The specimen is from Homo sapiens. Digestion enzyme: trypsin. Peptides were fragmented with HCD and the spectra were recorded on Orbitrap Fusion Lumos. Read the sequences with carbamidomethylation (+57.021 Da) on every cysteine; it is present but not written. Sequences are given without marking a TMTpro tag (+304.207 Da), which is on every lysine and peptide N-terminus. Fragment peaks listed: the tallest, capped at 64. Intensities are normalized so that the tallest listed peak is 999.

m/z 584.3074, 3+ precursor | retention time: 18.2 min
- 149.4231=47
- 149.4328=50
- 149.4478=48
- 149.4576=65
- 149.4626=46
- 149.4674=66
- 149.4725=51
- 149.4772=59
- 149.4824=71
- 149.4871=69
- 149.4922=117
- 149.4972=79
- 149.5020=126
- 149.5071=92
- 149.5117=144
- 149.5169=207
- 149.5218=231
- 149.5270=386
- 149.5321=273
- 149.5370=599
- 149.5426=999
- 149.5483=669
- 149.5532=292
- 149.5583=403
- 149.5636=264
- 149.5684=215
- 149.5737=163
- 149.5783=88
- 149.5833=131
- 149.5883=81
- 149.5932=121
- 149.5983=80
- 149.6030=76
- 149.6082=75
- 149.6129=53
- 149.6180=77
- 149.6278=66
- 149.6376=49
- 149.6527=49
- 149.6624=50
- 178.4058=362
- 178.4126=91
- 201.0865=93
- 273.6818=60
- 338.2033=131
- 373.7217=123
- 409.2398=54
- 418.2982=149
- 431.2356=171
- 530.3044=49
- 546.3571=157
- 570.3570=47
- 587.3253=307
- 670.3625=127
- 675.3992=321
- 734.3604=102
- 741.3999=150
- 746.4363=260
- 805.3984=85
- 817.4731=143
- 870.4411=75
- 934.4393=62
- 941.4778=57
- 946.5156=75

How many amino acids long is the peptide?
Residue count: 14.

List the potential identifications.
LQEAAEAM(ox)GVANAR (very strong)

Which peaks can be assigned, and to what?
m/z 418.2982: b1+
m/z 431.2356: y4+
m/z 530.3044: y5+
m/z 546.3571: b2+
m/z 587.3253: y6+
m/z 670.3625: y7-CH4SO+
m/z 675.3992: b3+
m/z 734.3604: y7+
m/z 741.3999: y8-CH4SO+
m/z 746.4363: b4+
m/z 805.3984: y8+
m/z 817.4731: b5+
m/z 870.4411: y9-CH4SO+
m/z 934.4393: y9+
m/z 941.4778: y10-CH4SO+
m/z 946.5156: b6+